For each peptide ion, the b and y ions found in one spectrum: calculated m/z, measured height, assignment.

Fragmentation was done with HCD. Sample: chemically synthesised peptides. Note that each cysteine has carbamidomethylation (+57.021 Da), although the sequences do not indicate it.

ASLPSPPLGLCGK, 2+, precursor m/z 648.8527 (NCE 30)
147.113 | 1.3 y1
159.076 | 2.4 b2
204.134 | 1.8 y2
272.160 | 1.3 b3
364.165 | 3.9 y3
369.213 | 0.4 b4
372.707 | 4.2 y7^2
421.234 | 100.0 y8^2
456.245 | 1.9 b5
464.750 | 2.8 y9^2
477.249 | 1.1 y4
513.276 | 30.2 y10^2
534.270 | 4.6 y5
569.818 | 5.2 y11^2
647.354 | 1.8 y6
744.407 | 15.1 y7
841.460 | 56.3 y8
928.492 | 14.8 y9
1025.545 | 37.1 y10

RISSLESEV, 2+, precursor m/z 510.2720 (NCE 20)
118.086 | 44.3 y1
247.129 | 10.4 y2
270.192 | 4.1 b2
279.174 | 1.9 b5^2
334.161 | 21.3 y3
343.695 | 6.9 b6^2
357.224 | 2.5 b3
387.211 | 8.8 b7^2
444.257 | 5.4 b4
451.733 | 30.2 b8^2
463.203 | 8.8 y4
557.341 | 32.1 b5
576.288 | 1.4 y5
663.320 | 0.6 y6
686.383 | 70.6 b6
750.352 | 2.7 y7
773.415 | 40.3 b7
902.458 | 100.0 b8

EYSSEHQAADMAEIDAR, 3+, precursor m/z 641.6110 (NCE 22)
175.119 | 34.7 y1
246.156 | 27.8 y2
293.113 | 14.8 b2
337.677 | 13.4 y6^2
361.183 | 34.5 y3
403.197 | 16.6 y7^2
460.711 | 7.9 y8^2
474.267 | 55.0 y4
559.723 | 13.1 b10^2
603.310 | 100.0 y5
625.243 | 10.3 b11^2
674.347 | 86.3 y6
772.344 | 9.7 y14^2
805.387 | 16.6 y7
815.860 | 47.7 y15^2
920.414 | 24.0 y8
1118.438 | 10.7 b10
1456.649 | 6.1 y13

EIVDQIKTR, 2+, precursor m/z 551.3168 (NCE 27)
175.119 | 16.8 y1
243.134 | 46.7 b2
276.167 | 16.1 y2
323.206 | 10.1 y5^2
342.202 | 6.3 b3
380.719 | 19.5 y6^2
404.262 | 31.5 y3
430.253 | 87.2 y7^2
457.229 | 4.7 b4
486.795 | 22.7 y8^2
517.346 | 24.7 y4
585.288 | 5.8 b5
645.404 | 32.1 y5
698.372 | 3.8 b6
760.431 | 81.1 y6
859.500 | 100.0 y7

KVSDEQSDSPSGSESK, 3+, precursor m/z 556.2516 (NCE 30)
147.113 | 9.5 y1
228.171 | 9.8 b2
234.145 | 13.4 y2
315.203 | 4.8 b3
344.169 | 7.9 b6^2
346.167 | 97.9 y7^2
389.682 | 17.3 y8^2
430.230 | 15.6 b4
445.199 | 7.8 b8^2
488.715 | 17.4 b9^2
507.241 | 28.2 y5
537.241 | 5.5 b10^2
559.272 | 19.5 b5
594.273 | 58.1 y6
687.331 | 28.0 b6
691.326 | 100.0 y7
774.363 | 9.2 b7
778.358 | 33.6 y8
889.390 | 30.8 b8
893.385 | 12.8 y9
976.422 | 22.4 b9
980.417 | 8.5 y10

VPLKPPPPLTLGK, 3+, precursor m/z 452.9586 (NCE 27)
147.113 | 3.4 y1
197.128 | 44.5 b2
204.134 | 4.2 y2
316.710 | 2.3 b6^2
317.218 | 2.2 y3
363.231 | 3.8 y7^2
411.758 | 19.1 y8^2
418.266 | 3.2 y4
580.874 | 100.0 y11^2
628.403 | 7.3 y6
629.400 | 2.1 y12^2
725.456 | 11.1 y7
822.508 | 85.2 y8

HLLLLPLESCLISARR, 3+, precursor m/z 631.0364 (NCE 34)
175.119 | 31.0 y1
251.150 | 46.2 b2
364.234 | 8.1 b3
477.318 | 12.1 b4
481.764 | 8.7 y8^2
590.402 | 6.7 b5
602.373 | 6.1 y5
651.353 | 51.1 y11^2
707.895 | 28.1 y12^2
764.437 | 34.5 y13^2
820.979 | 100.0 y14^2
877.521 | 36.8 y15^2
1091.563 | 6.0 y9
1301.699 | 5.9 y11

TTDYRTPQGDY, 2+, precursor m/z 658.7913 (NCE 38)
182.081 | 100.0 y1
203.103 | 36.7 b2
297.108 | 24.4 y2
318.130 | 15.9 b3
354.130 | 1.3 y3
481.193 | 3.6 b4
482.188 | 4.8 y4
579.241 | 28.4 y5
637.294 | 41.6 b5
680.289 | 6.3 y6
738.342 | 17.9 b6
835.394 | 3.4 b7
836.390 | 40.2 y7
963.453 | 22.0 b8
999.453 | 61.0 y8
1020.474 | 9.7 b9
1114.480 | 73.0 y9
1135.501 | 20.0 b10
1215.528 | 6.9 y10

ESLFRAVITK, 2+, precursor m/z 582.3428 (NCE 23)
147.113 | 43.5 y1
217.082 | 2.6 b2
248.160 | 86.1 y2
361.245 | 25.3 y3
402.224 | 3.6 b7^2
458.766 | 7.6 b8^2
460.313 | 3.6 y4
474.305 | 8.6 y8^2
509.290 | 11.2 b9^2
517.821 | 46.6 y9^2
531.350 | 6.2 y5
633.336 | 4.2 b5
687.451 | 4.9 y6
803.441 | 38.9 b7
834.520 | 9.4 y7
916.525 | 100.0 b8
947.604 | 7.7 y8
1017.573 | 61.3 b9

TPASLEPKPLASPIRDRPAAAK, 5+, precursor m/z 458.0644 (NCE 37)
147.113 | 11.4 y1
199.108 | 10.0 b2
218.150 | 3.6 y2
270.145 | 4.2 b3
289.187 | 1.9 y3
307.193 | 1.5 y6^2
357.177 | 3.9 b4
360.224 | 1.1 y4
365.552 | 1.0 y10^3
418.242 | 6.2 y12^3
455.937 | 4.1 y13^3
457.277 | 5.4 y5
470.261 | 7.3 b5
488.288 | 23.0 y14^3
530.986 | 2.0 y15^3
547.825 | 5.6 y10^2
591.341 | 10.4 y11^2
599.304 | 2.3 b6
606.351 | 1.4 y17^3
613.378 | 9.0 y6
626.860 | 67.4 y12^2
673.057 | 2.4 y19^3
683.402 | 56.1 y13^2
728.405 | 2.5 y7
731.928 | 100.0 y14^2
795.976 | 4.4 y15^2
844.502 | 16.9 y16^2
909.023 | 1.6 y17^2

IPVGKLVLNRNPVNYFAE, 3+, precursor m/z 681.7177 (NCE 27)
148.060 | 70.2 y1
211.144 | 6.8 b2
219.098 | 61.3 y2
310.213 | 3.0 b3
366.166 | 11.5 y3
529.229 | 3.0 y4
602.880 | 7.5 b11^2
651.406 | 2.2 b12^2
700.940 | 18.3 b13^2
757.962 | 57.3 b14^2
839.494 | 100.0 b15^2
913.028 | 71.5 b16^2
917.005 | 3.0 y16^2
948.546 | 32.1 b17^2
965.531 | 9.3 y17^2

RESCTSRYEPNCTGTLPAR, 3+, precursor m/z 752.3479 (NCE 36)
175.119 | 86.4 y1
343.209 | 16.6 y3
439.201 | 21.7 b7^2
543.772 | 17.2 y10^2
585.254 | 100.0 b9^2
614.362 | 17.8 y6
900.375 | 26.5 b15^2
956.917 | 24.6 b16^2
985.446 | 29.2 y17^2
1049.968 | 32.8 y18^2
1086.536 | 78.0 y10

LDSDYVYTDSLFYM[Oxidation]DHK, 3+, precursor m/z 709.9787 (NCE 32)
147.113 | 13.5 y1
229.118 | 100.0 b2
284.172 | 47.8 y2
316.150 | 13.7 b3
355.152 | 3.2 y5^2
399.199 | 15.7 y3
428.687 | 8.6 y6^2
431.177 | 16.9 b4
485.229 | 6.6 y7^2
528.745 | 6.0 y8^2
546.234 | 26.4 y4
586.258 | 8.9 y9^2
594.241 | 8.6 b5
636.782 | 18.9 y10^2
693.309 | 13.5 b6
709.297 | 61.6 y5
718.314 | 34.9 y11^2
767.848 | 17.0 y12^2
856.366 | 74.9 y6
856.372 | 74.9 b7
950.409 | 8.8 y15^2
969.450 | 18.1 y7
1007.922 | 3.7 y16^2
1056.482 | 28.0 y8
1171.509 | 30.4 y9
1272.557 | 41.3 y10
1272.563 | 41.3 b11
1435.620 | 40.3 y11
1534.688 | 5.8 y12